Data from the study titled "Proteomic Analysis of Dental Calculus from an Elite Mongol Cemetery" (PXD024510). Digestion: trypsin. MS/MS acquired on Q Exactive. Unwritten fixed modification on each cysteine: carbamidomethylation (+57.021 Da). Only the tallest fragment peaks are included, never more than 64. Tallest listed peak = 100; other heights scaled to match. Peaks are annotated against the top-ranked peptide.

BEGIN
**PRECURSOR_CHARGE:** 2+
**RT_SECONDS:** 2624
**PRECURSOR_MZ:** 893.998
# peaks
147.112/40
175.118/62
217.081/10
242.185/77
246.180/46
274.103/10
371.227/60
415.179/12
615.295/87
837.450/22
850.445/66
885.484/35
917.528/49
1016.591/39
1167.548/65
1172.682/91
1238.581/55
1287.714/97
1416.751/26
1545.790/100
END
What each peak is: y1 +K 147.112, y2 +V 246.180, y9 917.528, y10 +V 1016.591, y12 +GV 1172.682, y13 +D 1287.714, y14 +E 1416.751, y15 +E 1545.790, y16++ +K 837.450, b2 +IK 242.185, b3 +E 371.227, b5 +ED 615.295
Call: IKEEDGVVSGSVIEVVK
How sure: 0.99
Alternatives: none
PTMs: none; Monoisotopic mass: 1785.9724 Da; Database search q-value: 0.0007; Order taken from the database: G6-V7, S9-V15